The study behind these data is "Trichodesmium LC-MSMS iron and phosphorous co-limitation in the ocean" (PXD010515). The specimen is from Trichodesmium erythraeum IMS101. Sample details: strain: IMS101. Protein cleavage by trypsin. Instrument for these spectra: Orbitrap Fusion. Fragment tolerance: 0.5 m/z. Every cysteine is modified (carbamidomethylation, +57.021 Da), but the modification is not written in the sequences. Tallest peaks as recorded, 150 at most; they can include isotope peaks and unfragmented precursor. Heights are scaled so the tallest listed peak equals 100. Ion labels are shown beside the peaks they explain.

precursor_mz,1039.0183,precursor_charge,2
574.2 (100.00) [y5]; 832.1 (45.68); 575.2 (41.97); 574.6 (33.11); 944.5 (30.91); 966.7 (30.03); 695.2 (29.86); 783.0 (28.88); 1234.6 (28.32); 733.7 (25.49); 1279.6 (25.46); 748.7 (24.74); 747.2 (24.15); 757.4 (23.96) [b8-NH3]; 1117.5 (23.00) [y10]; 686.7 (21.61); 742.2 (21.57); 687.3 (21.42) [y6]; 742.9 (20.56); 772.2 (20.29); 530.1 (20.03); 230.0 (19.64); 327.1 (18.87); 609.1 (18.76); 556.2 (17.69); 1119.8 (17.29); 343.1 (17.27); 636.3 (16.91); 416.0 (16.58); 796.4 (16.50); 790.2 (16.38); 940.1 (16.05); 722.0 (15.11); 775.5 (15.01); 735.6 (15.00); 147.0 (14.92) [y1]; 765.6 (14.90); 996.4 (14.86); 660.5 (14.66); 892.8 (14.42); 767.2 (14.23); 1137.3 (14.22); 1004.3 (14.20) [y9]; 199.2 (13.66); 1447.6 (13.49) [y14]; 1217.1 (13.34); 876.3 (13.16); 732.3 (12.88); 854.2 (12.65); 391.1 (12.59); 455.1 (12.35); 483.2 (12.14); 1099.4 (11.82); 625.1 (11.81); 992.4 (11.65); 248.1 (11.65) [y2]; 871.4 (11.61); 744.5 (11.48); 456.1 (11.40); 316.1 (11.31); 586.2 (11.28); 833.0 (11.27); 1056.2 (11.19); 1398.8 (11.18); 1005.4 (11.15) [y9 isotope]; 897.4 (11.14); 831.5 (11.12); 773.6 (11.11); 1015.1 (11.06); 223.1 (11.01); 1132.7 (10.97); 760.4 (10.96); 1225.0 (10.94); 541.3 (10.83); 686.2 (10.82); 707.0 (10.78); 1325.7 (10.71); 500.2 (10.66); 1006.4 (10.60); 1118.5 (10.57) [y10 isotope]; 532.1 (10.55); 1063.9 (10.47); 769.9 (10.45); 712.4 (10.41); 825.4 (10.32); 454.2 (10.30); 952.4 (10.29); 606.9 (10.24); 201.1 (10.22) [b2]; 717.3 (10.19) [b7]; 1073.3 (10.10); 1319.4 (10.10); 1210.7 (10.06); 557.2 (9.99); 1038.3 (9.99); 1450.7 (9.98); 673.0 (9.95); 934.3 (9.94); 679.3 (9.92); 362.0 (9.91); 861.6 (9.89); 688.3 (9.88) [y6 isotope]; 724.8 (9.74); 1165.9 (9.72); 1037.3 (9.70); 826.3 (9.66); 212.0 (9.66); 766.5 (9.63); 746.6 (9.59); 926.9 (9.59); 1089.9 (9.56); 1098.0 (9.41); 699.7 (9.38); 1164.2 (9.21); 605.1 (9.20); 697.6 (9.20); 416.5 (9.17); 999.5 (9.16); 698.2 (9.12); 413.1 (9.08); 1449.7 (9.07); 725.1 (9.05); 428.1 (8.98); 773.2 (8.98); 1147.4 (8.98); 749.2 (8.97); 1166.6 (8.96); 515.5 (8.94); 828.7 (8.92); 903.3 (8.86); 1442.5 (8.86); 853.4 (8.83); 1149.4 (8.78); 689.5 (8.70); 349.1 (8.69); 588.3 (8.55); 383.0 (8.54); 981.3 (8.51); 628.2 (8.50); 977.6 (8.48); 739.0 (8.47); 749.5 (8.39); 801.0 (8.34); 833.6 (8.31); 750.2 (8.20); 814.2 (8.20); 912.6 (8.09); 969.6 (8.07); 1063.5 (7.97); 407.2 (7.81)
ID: ISLDNSSGSVIESTLPNDTK [secure]
Modifications: none; Elemental formula: C86H145N23O36; Mass error: -0.1 ppm; Intensity explained: 13%; Backbone bonds with an ion: 9 of 19; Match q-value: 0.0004; Order not shown by the fragments: I1-S2, L3-S6, G8-V10, E12-T14, P16-D18